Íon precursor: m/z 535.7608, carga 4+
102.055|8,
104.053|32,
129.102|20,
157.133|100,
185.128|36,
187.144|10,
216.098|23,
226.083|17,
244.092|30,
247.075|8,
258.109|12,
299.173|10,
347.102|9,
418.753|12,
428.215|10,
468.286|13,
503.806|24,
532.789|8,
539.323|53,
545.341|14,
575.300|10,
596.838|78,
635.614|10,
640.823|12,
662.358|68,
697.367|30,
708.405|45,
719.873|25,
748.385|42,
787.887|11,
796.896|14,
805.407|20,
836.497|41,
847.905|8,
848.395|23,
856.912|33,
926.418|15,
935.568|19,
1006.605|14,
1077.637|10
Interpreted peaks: imm E = 102.055, imm M = 104.053, y1-H2O = 129.102, a2 = 157.133, b2 = 185.128, int. NE-CO = 216.098, int. NE-H2O = 226.083, int. NE = 244.092, int. DM = 247.075, int. DAA = 258.109, b3 = 299.173, int. NEC = 347.102, y6++ = 418.753, b4 = 428.215, y7++ = 468.286, y8++ = 503.806, y9++ = 539.323, y4 = 545.341, y10++ = 596.838, y11++ = 662.358, y5 = 708.405, y12++ = 719.873, y13++ = 748.385, y14-NH3++ = 796.896, y14++ = 805.407, y6 = 836.497, y15-H2O++ = 847.905, y15-NH3++ = 848.395, y15++ = 856.912, y7 = 935.568, y8 = 1006.605, y9 = 1077.637
Possible identities:
1. ALNECNGDMDAAVKYLREK: 0.99
Molecular formula: C89H146N26O31S2
Calculated mass: 2139.0089 Da
Error: +2.4 ppm
Matched intensity: 89%
Bond coverage: 14 of 18
Source protein: Elongation factor Ts (tsf, B2UPX5)
Precursor neutral mass: 2139.014 Da
Order not shown by the fragments: A1-L2, L16-K19

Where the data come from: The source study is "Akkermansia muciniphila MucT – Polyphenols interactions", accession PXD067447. Sample from Akkermansia muciniphila ATCC BAA-835. Sample conditions: strain: MucT (ATCC BAA-835); material: cells; medium: basal medium; treatment: vehicle control; time: 12 h. Digestion was done with trypsin. Precursors were fragmented using HCD; instrument: Orbitrap Exploris 480.